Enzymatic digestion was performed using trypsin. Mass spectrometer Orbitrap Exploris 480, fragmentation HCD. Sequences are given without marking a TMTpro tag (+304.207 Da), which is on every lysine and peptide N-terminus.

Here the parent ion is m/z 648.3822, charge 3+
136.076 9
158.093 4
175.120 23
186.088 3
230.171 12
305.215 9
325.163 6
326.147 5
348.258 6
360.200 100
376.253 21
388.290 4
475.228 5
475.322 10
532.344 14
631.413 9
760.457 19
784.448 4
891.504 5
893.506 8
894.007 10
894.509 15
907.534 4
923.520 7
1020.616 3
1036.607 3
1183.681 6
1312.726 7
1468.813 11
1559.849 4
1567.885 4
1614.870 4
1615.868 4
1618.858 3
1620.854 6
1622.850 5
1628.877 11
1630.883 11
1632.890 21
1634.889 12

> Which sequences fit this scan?
* AVGVEYIKDGQR: 99%

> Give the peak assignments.
360.200 y3 | 175.120 y1 | 376.253 b1 | 760.457 b5 | 532.344 b3 | 1468.813 y10 | 475.322 b2 | 631.413 b4 | 136.076 immonium Y | 305.215 intact tag | 1312.726 y8 | 923.520 b6 | 348.258 a1 | 1183.681 y7 | 475.228 y4 | 158.093 y1-NH3 | 1567.885 y11 | 907.534 y5 | 784.448 y11++ | 186.088 int(GQ) | 1036.607 b7 | 1020.616 y6

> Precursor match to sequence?
Computed m/z 648.3784, giving +5.9 ppm error.